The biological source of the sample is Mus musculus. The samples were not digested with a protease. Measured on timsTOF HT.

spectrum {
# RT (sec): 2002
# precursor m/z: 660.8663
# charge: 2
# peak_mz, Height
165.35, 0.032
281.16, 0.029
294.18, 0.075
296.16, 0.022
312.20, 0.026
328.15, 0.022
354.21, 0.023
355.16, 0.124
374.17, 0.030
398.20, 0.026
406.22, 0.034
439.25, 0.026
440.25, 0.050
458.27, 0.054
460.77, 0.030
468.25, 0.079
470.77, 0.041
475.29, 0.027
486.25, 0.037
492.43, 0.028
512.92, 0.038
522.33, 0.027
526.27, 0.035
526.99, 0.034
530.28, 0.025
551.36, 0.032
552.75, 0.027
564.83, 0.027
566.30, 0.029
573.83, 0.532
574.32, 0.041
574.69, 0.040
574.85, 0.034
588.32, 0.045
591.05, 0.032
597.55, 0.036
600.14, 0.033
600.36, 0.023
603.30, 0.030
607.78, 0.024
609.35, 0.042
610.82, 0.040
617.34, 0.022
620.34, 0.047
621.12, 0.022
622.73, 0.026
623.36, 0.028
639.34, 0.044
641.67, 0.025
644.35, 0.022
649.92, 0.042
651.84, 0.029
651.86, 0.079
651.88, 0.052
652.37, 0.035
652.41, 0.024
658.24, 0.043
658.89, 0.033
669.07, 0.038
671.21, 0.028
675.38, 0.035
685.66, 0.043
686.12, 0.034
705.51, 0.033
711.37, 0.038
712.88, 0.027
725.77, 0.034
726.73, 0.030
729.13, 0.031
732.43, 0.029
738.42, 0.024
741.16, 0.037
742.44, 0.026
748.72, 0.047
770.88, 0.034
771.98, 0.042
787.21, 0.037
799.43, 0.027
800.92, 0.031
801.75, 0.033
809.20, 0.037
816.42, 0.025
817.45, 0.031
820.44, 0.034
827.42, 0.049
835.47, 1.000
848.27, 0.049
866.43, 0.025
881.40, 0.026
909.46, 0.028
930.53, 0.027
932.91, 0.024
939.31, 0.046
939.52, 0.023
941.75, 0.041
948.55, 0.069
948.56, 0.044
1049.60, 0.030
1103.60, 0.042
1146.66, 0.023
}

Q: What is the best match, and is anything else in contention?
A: SSPTIPSRLYSL
Assignment confidence: 0.99

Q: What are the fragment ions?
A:
| m/z | ion |
|---|---|
| 738.42 | y6 |
| 835.47 | y7 |
| 948.55 | y8 |
| 1049.60 | y9 |
| 1146.66 | y10 |
| 573.83 | y10 2+ |
| 617.34 | y11 2+ |
| 486.25 | b5 |
| 939.52 | b9 |
| 817.45 | y7-H2O |
| 930.53 | y8-H2O |
| 564.83 | y10-H2O 2+ |
| 355.16 | b4-H2O |
| 468.25 | b5-H2O |
| 651.86 | precursor-H2O 2+ |
| 652.37 | int. PTIPSR |

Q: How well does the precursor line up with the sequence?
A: We calculate m/z 660.8615, so the error is +7.2 ppm.

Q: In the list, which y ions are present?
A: y6, y7, y8, y9, y10 and y11.

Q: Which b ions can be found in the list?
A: b5 and b9.

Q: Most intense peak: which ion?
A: Peak at m/z 835.47, assigned y7: the last 7 residues (PSRLYSL), charge 1+.